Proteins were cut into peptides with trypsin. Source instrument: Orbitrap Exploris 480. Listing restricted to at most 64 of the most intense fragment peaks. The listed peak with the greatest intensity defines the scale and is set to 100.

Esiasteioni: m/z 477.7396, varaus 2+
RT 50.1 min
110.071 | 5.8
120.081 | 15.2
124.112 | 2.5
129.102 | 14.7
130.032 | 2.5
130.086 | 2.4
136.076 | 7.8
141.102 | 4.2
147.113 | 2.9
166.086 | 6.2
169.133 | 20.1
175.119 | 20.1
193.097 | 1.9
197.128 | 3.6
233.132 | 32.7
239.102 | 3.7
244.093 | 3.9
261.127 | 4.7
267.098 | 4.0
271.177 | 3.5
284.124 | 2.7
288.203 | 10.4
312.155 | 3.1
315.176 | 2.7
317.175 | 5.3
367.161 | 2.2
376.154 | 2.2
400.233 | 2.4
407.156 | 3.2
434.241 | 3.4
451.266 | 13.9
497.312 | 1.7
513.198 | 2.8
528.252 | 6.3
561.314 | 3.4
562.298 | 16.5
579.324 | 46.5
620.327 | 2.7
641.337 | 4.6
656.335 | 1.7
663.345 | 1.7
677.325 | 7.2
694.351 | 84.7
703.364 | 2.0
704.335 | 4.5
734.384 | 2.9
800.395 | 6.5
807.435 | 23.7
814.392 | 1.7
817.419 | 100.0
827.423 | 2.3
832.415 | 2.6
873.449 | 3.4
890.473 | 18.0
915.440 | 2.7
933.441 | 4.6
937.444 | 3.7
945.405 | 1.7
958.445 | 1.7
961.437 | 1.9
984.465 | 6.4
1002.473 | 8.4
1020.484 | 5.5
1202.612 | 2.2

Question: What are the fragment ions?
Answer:
175.119: y1
288.203: y2
451.266: y3
579.324: y4
694.351: y5
807.435: y6
261.127: b2
376.154: b3
271.177: y2-NH3
434.241: y3-NH3
561.314: y4-H2O
562.298: y4-NH3
677.325: y5-NH3
197.128: b2-CH4SO
312.155: b3-CH4SO
233.132: a2
244.093: internal-DQ
407.156: internal-DQY
136.076: immonium Y

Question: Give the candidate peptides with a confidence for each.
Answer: M[+15.9949]LDQYLR, confident, 99%

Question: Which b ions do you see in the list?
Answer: b2 and b3.